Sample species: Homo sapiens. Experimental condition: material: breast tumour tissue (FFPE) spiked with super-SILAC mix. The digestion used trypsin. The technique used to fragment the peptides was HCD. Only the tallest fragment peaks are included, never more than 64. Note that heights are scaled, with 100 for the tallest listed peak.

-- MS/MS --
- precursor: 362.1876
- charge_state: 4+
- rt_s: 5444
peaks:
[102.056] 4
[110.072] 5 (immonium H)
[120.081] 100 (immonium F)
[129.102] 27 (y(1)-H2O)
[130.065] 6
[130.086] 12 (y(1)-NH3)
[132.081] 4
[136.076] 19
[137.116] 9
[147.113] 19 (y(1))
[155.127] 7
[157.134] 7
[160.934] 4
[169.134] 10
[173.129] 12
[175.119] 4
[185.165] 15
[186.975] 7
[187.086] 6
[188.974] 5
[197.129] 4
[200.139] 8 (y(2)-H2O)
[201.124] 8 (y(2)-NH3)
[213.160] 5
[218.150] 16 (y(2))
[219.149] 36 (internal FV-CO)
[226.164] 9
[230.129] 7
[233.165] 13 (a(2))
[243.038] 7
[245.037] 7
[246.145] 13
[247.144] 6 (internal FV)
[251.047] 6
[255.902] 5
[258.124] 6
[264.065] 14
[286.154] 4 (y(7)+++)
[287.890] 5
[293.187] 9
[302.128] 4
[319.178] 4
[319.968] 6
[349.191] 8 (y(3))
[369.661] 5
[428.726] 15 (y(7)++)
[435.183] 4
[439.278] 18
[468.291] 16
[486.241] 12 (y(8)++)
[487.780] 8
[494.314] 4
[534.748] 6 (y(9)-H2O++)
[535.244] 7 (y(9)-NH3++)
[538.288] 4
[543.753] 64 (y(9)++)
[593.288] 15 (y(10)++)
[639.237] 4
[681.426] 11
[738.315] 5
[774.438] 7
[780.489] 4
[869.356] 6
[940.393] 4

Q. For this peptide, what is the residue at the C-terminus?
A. K = lysine.

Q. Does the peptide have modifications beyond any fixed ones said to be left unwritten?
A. Reportable modification: yes; deamidation on N4.

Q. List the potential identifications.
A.
#1 IFVN[Deamidated]DDRHVMAK	near certain, 99%

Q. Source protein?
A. Interleukin enhancer-binding factor 3 (ILF3, Q12906), residues 6 to 17.

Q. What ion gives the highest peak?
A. The identity of the m/z 120.081 peak is immonium F: the immonium ion of phenylalanine.

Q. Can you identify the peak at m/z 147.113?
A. The ion y(1) accounts for m/z 147.113: the last residue (K), charge 1+.